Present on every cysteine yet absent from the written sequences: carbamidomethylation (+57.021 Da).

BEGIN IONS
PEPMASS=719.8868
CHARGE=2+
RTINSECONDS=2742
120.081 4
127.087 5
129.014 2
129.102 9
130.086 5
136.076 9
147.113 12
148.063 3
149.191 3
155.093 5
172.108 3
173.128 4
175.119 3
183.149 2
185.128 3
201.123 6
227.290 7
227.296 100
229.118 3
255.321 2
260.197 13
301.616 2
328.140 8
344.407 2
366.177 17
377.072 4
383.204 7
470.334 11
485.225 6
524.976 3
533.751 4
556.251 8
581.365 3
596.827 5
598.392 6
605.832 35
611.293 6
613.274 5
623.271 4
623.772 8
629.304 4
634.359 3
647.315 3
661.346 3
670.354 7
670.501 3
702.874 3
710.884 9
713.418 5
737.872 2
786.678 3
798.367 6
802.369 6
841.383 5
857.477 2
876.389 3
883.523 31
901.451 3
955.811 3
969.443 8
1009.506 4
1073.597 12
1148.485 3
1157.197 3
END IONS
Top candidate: VEHW(kyn)GLDQPLLK
Match confidence: 0.90
Alternative assignments: -
PTMs: oxidation to kynurenine on W4
Elemental formula: C66H103N17O19
Error: -1.8 ppm
Backbone bonds with an ion: 11 of 11
Source protein: HLA class II histocompatibility antigen, DP alpha 1 chain (HLA-DPA1, P20036)
Position in protein: 196-207
Organism: Homo sapiens
What each peak is:
  605.832 y10++
  883.523 y8
  366.177 b3
  260.197 y2
  147.113 y1
  1073.597 y9
  470.334 y4
  710.884 precursor-H2O++
  129.102 y1-H2O
  556.251 b4
  328.140 int(HW(kyn))
  969.443 b8
  670.354 y11++
  201.123 a2
  598.392 y5
  485.225 b8++
  841.383 b7
  596.827 y10-H2O++
  613.274 b5
  713.418 y6
  130.086 y1-NH3
  533.751 b9++
  661.346 y11-H2O++
  581.365 y5-NH3
  229.118 b2

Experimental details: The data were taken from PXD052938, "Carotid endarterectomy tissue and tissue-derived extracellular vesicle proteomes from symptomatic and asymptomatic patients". The sample under study is from Homo sapiens. Cleaved with trypsin. The peptide ions were fragmented by HCD; the mass spectrometer was Orbitrap Exploris 480.